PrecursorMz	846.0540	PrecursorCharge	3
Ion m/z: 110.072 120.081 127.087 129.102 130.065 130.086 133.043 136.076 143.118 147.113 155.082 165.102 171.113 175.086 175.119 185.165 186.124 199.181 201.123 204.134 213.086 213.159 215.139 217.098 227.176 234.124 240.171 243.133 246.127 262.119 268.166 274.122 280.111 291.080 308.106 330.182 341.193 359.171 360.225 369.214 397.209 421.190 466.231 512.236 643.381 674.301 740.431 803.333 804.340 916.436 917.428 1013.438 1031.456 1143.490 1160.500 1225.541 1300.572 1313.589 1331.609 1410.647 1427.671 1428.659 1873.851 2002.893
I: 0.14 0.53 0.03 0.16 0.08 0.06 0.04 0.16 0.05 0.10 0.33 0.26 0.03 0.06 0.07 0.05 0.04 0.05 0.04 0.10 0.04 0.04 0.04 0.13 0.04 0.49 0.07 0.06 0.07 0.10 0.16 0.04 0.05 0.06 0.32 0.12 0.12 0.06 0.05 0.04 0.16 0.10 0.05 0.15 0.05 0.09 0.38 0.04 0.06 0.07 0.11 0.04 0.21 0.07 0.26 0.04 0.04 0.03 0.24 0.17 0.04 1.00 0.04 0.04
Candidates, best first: {"FC(+57.02)LLETSC(+57.02)EQEDHFPPSVNVK": "fairly high, 90%"}
Mods: carbamidomethylation on C2 and carbamidomethylation on C8 | Neutral mass: 2535.140 Da | Residues the ladder does not order: F1-C2, T6-F14, P16-V18, N19-V20
Matched peaks: 147.113 y1 +K | 360.225 y3 +NV | 643.381 y6 +PSV | 740.431 y7 +P | 1873.851 y16 | 2002.893 y17 +E | 308.106 b2 +FC(+57.02) | 421.190 b3 +L | 129.102 y1-H2O | 130.086 y1-NH3 | 280.111 a2 | 110.072 imm. H | 120.081 imm. F | 133.043 imm. C(cam)

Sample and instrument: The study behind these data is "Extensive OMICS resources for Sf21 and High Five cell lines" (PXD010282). Organisms in this study: Spodoptera frugiperda and Trichoplusia ni. Sample details: strain: Sf21; material: cells; extract: tryptic peptides, high pH reversed-phase prefractionated; method: MaxQuant Andromeda peak list, HCD FTMS. Proteolysis was carried out with trypsin. Peaks come from MaxQuant's processed lists, in which most multiply charged fragments are given as 1+.